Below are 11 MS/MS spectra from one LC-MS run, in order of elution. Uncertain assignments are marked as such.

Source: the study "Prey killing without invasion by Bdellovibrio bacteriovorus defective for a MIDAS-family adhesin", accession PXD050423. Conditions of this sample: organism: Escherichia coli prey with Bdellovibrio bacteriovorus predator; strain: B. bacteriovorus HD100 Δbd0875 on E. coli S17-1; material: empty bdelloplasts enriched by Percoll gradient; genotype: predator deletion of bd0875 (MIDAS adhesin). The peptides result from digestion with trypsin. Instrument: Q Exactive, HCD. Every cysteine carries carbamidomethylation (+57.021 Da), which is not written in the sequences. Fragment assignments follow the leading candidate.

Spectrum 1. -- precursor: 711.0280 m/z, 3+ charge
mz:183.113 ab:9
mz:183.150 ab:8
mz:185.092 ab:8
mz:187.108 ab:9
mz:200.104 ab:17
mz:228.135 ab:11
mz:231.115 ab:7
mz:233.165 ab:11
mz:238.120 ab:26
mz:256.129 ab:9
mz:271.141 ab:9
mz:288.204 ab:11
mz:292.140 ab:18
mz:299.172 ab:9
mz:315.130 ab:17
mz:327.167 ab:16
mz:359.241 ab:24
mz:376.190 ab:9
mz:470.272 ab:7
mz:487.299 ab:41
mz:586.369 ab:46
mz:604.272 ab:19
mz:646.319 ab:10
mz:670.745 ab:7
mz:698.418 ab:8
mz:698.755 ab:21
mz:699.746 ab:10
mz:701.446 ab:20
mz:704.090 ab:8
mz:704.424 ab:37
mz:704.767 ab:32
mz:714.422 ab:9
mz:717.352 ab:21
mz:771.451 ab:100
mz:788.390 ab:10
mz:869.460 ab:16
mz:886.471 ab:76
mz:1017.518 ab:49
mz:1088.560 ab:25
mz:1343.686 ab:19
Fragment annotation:
- 288.204: y2
- 359.241: y3
- 487.299: y4
- 586.369: y5
- 714.422: y6
- 771.451: y7
- 886.471: y8
- 1017.518: y9
- 1088.560: y10
- 1343.686: y13
- 271.141: b4
- 604.272: b7
- 717.352: b8
- 788.390: b9
- 470.272: y4-NH3
- 869.460: y8-NH3
- 185.092: internal PS
- 200.104: internal QA
- 228.135: internal QV
- 238.120: internal APS-H2O
- 256.129: internal APS
- 299.172: internal VQA
- 315.130: internal AGAD
- 327.167: internal APSA
- 376.190: internal DFI
Sequence: AAAGADFIAPSAAMDGQVQAIR
Match confidence: 99%

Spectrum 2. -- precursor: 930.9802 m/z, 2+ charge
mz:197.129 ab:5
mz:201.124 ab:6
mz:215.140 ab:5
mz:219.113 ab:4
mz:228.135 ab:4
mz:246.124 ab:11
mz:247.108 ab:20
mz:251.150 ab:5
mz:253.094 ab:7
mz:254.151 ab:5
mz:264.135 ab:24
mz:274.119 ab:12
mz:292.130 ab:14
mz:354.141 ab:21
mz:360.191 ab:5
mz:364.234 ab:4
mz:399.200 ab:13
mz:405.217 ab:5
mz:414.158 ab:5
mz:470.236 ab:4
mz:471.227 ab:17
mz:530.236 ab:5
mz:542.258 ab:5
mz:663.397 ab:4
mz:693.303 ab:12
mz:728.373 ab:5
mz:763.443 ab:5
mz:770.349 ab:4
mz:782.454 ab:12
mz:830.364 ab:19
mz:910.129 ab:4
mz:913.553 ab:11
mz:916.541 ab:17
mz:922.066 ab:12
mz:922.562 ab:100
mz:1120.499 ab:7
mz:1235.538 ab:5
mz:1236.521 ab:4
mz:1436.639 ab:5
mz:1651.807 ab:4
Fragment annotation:
- 399.200: y3
- 530.236: y4
- 693.303: y5
- 830.364: y6
- 728.373: y12^2
- 292.130: b2
- 405.217: b3
- 274.119: b2-H2O
- 264.135: a2
- 364.234: internal IIH
Sequence: QYITALNIIHYMHDK isolated at M+1
Match confidence: 90%

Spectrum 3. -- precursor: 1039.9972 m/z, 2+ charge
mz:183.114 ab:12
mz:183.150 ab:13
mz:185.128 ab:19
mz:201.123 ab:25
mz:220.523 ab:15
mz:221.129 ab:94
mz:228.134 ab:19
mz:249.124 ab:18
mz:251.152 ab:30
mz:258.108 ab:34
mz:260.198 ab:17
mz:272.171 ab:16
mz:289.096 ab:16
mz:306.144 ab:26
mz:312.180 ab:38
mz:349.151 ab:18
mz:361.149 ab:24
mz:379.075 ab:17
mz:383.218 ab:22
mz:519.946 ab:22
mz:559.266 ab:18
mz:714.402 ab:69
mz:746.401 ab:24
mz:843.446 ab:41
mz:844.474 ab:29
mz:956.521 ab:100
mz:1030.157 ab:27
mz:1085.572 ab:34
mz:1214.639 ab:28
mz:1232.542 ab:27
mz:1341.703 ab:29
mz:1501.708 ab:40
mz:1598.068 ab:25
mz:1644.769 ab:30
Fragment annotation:
- 312.180: y2
- 383.218: y3
- 714.402: y6
- 843.446: y7
- 956.521: y8
- 1085.572: y9
- 1341.703: y11
- 1501.708: y12
- 249.124: b2
- 306.144: b3
- 221.129: a2
- 185.128: internal LA
- 258.108: internal QE
- 289.096: internal CQ
Sequence: TFGEAACQQELEAFLAHR isolated at M+1
Match confidence: 99%

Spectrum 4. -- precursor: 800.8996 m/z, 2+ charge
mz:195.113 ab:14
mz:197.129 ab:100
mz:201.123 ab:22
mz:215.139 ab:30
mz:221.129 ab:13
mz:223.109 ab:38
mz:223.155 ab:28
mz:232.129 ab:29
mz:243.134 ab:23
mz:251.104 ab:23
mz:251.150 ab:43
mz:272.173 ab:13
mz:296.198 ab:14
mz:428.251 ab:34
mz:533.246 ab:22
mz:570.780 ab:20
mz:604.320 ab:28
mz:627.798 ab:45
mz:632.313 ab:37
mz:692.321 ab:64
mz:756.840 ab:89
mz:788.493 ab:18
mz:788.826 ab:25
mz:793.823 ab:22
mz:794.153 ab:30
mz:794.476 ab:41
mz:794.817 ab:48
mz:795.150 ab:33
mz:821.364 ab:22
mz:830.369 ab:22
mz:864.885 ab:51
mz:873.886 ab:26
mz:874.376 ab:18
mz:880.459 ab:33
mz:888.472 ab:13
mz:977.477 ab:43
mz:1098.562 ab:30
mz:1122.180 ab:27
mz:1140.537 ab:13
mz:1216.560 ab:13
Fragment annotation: none
Sequence: none found

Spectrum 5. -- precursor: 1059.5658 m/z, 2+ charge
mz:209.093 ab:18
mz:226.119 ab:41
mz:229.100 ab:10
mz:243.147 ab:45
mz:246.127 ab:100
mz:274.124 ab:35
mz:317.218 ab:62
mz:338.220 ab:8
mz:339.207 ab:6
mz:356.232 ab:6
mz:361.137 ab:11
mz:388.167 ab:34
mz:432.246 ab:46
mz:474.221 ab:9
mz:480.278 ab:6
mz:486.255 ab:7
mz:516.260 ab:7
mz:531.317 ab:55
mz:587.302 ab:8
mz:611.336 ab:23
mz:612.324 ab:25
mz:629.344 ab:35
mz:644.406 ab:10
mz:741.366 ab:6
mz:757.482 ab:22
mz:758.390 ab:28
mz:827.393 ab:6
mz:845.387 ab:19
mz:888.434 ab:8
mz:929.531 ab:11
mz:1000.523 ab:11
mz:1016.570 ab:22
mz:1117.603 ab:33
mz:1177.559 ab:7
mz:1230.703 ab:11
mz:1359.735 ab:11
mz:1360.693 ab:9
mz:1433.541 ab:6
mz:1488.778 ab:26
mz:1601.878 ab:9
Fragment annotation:
- 317.218: y3
- 432.246: y4
- 531.317: y5
- 644.406: y6
- 757.482: y7
- 929.531: y9
- 1016.570: y10
- 1117.603: y11
- 1230.703: y12
- 1359.735: y13
- 1488.778: y14
- 1601.878: y15
- 274.124: b2
- 388.167: b3
- 516.260: b4
- 629.344: b5
- 758.390: b6
- 1000.523: b8
- 611.336: b5-H2O
- 612.324: b5-NH3
- 741.366: b6-NH3
- 246.127: a2
- 243.147: internal NK
- 356.232: internal INK
- 361.137: internal TSGD
Sequence: CINKLEEITSGDLIVDGLK isolated at M+1
Match confidence: 99%

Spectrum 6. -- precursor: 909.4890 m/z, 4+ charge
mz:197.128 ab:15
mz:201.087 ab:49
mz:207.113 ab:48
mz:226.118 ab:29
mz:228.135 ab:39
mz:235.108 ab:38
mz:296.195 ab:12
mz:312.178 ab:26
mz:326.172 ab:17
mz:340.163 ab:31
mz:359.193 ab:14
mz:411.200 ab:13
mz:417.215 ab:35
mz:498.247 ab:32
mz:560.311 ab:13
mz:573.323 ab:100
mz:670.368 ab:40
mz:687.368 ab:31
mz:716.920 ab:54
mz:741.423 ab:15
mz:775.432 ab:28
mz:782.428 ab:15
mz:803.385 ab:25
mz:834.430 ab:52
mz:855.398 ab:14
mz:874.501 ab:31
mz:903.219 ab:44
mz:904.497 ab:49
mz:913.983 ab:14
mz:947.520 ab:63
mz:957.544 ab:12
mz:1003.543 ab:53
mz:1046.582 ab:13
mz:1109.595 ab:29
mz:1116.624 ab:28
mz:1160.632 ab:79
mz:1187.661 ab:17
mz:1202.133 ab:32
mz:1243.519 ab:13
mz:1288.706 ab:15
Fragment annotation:
- 775.432: y6
- 874.501: y7
- 1003.543: y8
- 1116.624: y9
- 1187.661: y10
- 1288.706: y11
- 913.983: y16^2
- 716.920: b14^2
- 782.428: b15^2
- 904.497: b17^2
- 1109.595: b21^2
- 296.195: b6-NH3^2
- 340.163: internal PQN
- 411.200: internal PQNA
Sequence: KPVVALESTIISHGMPFPQNAQTAIEVEETIRK isolated at M+1
Match confidence: 90%

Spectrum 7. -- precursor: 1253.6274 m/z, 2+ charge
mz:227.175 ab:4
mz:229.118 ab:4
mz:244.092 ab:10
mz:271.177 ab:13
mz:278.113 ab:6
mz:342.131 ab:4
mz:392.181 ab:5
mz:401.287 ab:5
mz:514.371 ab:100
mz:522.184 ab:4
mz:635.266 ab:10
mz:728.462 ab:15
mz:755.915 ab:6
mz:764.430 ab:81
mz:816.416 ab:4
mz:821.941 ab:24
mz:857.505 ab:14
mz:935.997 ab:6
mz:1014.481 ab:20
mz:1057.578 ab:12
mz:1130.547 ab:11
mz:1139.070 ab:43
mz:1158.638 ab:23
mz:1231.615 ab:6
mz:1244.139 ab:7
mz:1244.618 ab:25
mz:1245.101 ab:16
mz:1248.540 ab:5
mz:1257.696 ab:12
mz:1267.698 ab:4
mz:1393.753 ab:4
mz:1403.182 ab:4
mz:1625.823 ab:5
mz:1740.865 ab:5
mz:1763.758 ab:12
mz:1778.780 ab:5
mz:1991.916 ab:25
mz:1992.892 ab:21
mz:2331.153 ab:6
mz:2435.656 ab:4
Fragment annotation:
- 401.287: y3
- 514.371: y4
- 728.462: y6
- 857.505: y7
- 1057.578: y9
- 1158.638: y10
- 1257.696: y11
- 764.430: y13^2
- 821.941: y14^2
- 935.997: y16^2
- 1139.070: y19^2
- 229.118: b2
- 392.181: b3
- 635.266: b5
- 1248.540: b10
- 2331.153: b20
- 271.177: y2-NH3
- 755.915: y13-NH3^2
- 1740.865: y15-NH3
- 1130.547: y19-NH3^2
- 1244.618: p-NH3^2
- 227.175: internal IL
- 244.092: internal NE
- 278.113: internal YN
- 522.184: internal DYNE
Sequence: IDYNEIDDNRVTAEEVDILLR isolated at M+1
Match confidence: 99%

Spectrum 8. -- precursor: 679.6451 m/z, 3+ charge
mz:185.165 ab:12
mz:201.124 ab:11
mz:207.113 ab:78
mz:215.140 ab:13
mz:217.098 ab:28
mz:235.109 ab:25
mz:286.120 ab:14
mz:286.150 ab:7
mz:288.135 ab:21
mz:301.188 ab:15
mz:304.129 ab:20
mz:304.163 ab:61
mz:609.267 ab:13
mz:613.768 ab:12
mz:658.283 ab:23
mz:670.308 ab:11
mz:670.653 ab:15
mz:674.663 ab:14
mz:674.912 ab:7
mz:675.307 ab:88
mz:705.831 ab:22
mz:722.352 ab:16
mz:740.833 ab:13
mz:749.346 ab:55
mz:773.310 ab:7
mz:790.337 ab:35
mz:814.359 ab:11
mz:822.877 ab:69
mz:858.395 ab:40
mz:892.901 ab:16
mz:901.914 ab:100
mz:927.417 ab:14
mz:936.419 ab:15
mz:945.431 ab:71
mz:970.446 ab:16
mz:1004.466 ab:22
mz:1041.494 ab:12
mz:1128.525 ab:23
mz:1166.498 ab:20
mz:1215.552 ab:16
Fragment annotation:
- 304.163: y2
- 675.307: y5
- 790.337: y6
- 1004.466: y8
- 613.768: y10^2
- 670.308: y11^2
- 705.831: y12^2
- 749.346: y13^2
- 822.877: y14^2
- 858.395: y15^2
- 901.914: y16^2
- 945.431: y17^2
- 235.109: b2
- 286.150: y2-H2O
- 658.283: y5-NH3
- 773.310: y6-NH3
- 740.833: y13-NH3^2
- 814.359: y14-NH3^2
- 892.901: y16-H2O^2
- 936.419: y17-H2O^2
- 217.098: b2-H2O
- 304.129: b3-H2O
- 609.267: b6-H2O
- 207.113: a2
- 215.140: internal TL
Sequence: FSSAFSALAETLDNQEER with a sodium ion in place of a proton (+21.982 Da); the site is not settled
Match confidence: 90%

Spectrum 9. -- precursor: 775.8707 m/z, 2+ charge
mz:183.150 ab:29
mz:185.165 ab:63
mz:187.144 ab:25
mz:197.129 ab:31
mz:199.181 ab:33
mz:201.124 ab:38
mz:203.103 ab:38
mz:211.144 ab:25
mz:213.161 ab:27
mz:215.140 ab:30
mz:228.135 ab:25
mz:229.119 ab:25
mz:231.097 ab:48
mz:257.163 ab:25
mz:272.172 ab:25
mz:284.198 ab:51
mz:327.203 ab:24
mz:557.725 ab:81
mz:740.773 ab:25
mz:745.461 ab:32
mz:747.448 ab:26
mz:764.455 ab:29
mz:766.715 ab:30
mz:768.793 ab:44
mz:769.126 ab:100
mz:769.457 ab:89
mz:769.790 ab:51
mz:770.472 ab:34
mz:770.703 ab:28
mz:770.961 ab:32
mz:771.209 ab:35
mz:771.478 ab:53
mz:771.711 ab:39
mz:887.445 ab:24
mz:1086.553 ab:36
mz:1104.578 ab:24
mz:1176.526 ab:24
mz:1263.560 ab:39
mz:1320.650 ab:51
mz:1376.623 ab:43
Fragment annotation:
- 887.445: y7
- 1086.553: y9
- 1320.650: y11
- 231.097: b2
- 203.103: a2
Sequence: TESFAQLFEESLK with a sodium ion in place of a proton (+21.982 Da) (unlocalised)
Match confidence: 35%

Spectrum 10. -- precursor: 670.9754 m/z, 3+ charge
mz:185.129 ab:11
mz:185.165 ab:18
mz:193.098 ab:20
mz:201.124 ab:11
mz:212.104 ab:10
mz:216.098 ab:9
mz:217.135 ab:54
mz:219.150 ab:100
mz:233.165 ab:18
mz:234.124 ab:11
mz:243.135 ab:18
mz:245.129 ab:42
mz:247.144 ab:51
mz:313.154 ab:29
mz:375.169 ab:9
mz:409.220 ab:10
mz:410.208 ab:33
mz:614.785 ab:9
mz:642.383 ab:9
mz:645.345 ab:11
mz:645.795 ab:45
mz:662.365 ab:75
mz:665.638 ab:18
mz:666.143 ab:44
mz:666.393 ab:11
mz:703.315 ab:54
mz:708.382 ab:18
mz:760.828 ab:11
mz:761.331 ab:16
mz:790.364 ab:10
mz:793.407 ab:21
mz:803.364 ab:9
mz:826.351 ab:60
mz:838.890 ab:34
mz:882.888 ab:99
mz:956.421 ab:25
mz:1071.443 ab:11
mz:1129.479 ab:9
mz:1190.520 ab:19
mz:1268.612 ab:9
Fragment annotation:
- 662.365: y5
- 793.407: y6
- 645.795: y10^2
- 703.315: y11^2
- 760.828: y12^2
- 826.351: y13^2
- 882.888: y14^2
- 956.421: y15^2
- 247.144: b2
- 1071.443: b9
- 645.345: y5-NH3
- 219.150: a2
- 212.104: internal PN
- 375.169: internal PNY
- 761.331: y12^2 13C
Sequence: VFIMDDAEQFMPNYLR with a sodium ion in place of a proton (+21.982 Da) (unlocalised)
Match confidence: 90%

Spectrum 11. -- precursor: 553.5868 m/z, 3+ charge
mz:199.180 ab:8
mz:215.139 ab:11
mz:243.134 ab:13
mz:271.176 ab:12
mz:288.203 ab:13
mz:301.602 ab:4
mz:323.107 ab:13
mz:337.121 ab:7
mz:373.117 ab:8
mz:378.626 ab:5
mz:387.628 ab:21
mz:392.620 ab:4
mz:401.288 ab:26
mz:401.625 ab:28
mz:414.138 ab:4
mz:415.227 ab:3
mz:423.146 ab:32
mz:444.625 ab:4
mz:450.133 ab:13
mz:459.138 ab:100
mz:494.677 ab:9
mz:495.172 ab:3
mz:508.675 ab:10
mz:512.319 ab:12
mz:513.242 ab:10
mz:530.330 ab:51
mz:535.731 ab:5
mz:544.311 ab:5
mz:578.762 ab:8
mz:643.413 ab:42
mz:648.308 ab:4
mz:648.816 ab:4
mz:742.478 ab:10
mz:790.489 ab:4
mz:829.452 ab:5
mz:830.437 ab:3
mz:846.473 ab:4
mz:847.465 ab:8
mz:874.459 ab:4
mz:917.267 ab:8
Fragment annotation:
- 288.203: y2
- 401.288: y3
- 530.330: y4
- 643.413: y5
- 742.478: y6
- 917.267: b8
- 271.176: y2-NH3
- 512.319: y4-H2O
Sequence: GDMLSMEDVLEILR, carrying a calcium ion in place of two protons (+37.947 Da) at an undetermined site
Match confidence: 40%